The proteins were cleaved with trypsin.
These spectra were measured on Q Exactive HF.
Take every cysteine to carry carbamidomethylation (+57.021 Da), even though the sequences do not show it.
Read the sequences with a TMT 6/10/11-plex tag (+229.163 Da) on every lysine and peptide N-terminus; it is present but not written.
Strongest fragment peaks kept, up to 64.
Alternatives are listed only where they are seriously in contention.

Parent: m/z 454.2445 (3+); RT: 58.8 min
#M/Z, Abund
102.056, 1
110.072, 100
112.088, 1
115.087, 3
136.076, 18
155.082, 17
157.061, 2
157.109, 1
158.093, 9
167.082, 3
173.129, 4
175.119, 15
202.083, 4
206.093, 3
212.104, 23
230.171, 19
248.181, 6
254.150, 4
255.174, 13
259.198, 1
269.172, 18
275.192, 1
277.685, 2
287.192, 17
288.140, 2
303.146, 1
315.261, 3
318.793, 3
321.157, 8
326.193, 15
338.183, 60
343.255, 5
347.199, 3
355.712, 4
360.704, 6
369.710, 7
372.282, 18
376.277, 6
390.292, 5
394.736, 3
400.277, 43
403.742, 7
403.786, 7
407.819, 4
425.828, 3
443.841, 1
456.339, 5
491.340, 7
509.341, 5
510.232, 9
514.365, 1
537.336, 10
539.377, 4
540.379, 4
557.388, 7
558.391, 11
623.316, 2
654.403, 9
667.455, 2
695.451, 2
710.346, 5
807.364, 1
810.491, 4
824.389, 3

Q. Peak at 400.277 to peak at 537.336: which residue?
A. The distance between the peaks is 137.059, which fits the residue mass of histidine (H), 137.059.

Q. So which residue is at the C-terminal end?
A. R = arginine.

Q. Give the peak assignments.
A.
- y1, 175.12
- y2, 338.18
- y4, 510.23
- y5, 623.32
- y6, 710.35
- y7, 824.39
- b1, 287.19
- b2, 400.28
- b3, 537.34
- b3²⁺, 269.17
- b4²⁺, 326.19
- b5²⁺, 369.71
- y1-H2O, 157.11
- y1-NH3, 158.09
- y2-NH3, 321.16
- y7-NH3, 807.36
- b5-H2O²⁺, 360.70
- a1, 259.20
- a2, 372.28
- a3, 509.34
- internal NS, 202.08
- imm(H), 110.07
- imm(R-NH3), 112.09
- imm(Y), 136.08
- intact tag, 230.17

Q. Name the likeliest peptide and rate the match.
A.
* GIHNSIGDYR - confident, 99%

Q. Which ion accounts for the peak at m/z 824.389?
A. m/z 824.389 represents y7, namely the last 7 residues (NSIGDYR), charge 1+.

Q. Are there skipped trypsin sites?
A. The peptide contains none.